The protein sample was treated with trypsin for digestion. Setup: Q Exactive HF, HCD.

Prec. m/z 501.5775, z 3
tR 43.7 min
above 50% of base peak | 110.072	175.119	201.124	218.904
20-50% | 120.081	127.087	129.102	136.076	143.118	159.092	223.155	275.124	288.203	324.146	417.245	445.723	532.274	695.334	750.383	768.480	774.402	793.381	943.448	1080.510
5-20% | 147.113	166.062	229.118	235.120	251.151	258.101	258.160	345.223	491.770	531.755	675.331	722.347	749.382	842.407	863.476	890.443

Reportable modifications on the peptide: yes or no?
Yes, report deamidation on N8.

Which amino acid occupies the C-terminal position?
Arginine (R).

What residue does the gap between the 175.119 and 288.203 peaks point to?
The gap comes to 113.084. The residue that fits is leucine or isoleucine (L/I), residue mass 113.084.

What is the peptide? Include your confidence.
VWHHTFYN(+0.98)ELR
Estimated confidence: 99%
Alternatives: -

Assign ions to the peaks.
ion	m/z
imm(H)	110.07
imm(F)	120.08
imm(Y)	136.08
imm(W)	159.09
y1	175.12
a2	258.16
internal HH	275.12
y2	288.20
internal WH	324.15
y3	417.25
y8-H2O²⁺	531.76
y4	532.27
y5	695.33
y6	842.41
y7	943.45
y8	1080.51

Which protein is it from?
Actin, larval muscle (Act79B, P02574), residues 86 to 96.